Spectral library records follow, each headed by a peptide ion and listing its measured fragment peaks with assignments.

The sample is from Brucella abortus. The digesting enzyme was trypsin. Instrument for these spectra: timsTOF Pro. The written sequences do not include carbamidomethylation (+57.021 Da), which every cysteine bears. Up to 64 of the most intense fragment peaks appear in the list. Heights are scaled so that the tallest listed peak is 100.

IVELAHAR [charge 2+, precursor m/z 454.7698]
#1 246.158/2 "y2"
#2 322.183/2
#3 322.188/1 "internal LAH"
#4 342.204/3 "b3"
#5 366.188/4 "y3-NH3"
#6 383.214/12 "y3"
#7 433.218/1
#8 437.227/3 "y4-NH3"
#9 451.231/4 "internal ELAH"
#10 522.265/2
#11 539.296/1
#12 550.309/3 "y5-NH3"
#13 567.336/34 "y5"
#14 567.340/2
#15 654.361/2
#16 661.338/1
#17 678.337/1
#18 678.362/15 "y6-H2O"
#19 696.379/100 "y6"
#20 777.421/2
#21 795.447/34 "y7"
#22 805.430/2
#23 908.538/2 "precursor"
Confidence: almost certain, 99%